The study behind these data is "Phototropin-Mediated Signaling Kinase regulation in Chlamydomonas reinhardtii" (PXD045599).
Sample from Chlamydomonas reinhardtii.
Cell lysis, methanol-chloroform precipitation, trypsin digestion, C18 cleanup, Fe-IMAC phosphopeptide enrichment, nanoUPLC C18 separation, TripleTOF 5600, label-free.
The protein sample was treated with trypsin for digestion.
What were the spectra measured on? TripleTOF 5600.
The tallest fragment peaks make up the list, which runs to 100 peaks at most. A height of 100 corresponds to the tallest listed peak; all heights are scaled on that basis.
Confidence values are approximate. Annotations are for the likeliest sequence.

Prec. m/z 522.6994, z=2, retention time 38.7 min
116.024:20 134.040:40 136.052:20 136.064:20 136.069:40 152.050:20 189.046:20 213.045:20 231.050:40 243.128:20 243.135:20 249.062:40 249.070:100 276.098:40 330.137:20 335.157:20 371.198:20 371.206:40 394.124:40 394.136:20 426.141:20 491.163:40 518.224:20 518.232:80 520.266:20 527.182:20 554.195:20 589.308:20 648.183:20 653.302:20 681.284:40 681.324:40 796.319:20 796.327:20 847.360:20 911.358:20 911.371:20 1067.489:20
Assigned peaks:
| m/z | ion |
|---|---|
| 243.135 | b2 |
| 249.070 | y2 |
| 371.198 | b3 |
| 394.124 | int(YDD) |
| 518.232 | b4 |
| 554.195 | int(QM(ox)YD) |
| 653.302 | a5 |
| 681.284 | b5 |
| 796.319 | b6 |
| 911.358 | b7 |
Putative peptide: LEQM(ox)YDDD
Probability correct: 99%
Modifications: oxidation on M4
Backbone bonds with an ion: 6 of 7
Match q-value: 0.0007